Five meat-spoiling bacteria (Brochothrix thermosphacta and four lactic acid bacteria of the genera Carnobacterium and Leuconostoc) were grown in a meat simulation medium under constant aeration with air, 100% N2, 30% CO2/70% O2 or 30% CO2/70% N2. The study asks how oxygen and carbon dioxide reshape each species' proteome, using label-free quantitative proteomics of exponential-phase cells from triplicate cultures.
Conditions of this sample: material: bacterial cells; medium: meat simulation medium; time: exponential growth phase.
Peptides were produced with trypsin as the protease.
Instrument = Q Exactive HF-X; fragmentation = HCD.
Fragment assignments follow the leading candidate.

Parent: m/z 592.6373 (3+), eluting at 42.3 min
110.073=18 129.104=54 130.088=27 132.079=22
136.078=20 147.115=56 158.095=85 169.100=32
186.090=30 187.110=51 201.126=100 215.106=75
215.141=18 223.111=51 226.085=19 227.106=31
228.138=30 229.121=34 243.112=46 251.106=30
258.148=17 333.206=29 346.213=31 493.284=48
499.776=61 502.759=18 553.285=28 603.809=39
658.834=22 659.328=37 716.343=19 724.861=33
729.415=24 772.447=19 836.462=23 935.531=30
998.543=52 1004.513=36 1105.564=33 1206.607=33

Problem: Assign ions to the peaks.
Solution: immonium H = 110.073, y1-H2O = 129.104, y1-NH3 = 130.088, y1 = 147.115, a2 = 187.110, int(DI-CO) = 201.126, b2 = 215.106, int(IN) = 228.138, int(DI) = 229.121, int(NQ) = 243.112, y2-NH3 = 258.148, y3 = 346.213, y4 = 493.284, y9(2+) = 502.759, y10(2+) = 553.285, y11(2+) = 603.809, y12-H2O(2+) = 658.834, y12-NH3(2+) = 659.328, y13-NH3(2+) = 716.343, y13(2+) = 724.861, y6 = 729.415, y9 = 1004.513, y10 = 1105.564, y11 = 1206.607

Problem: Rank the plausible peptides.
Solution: VDINQTTGSMHVFAQK [99%]

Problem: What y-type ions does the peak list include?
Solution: y1, y3, y4, y6, y9, y10, y11 and y13.

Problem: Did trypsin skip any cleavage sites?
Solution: No site was missed.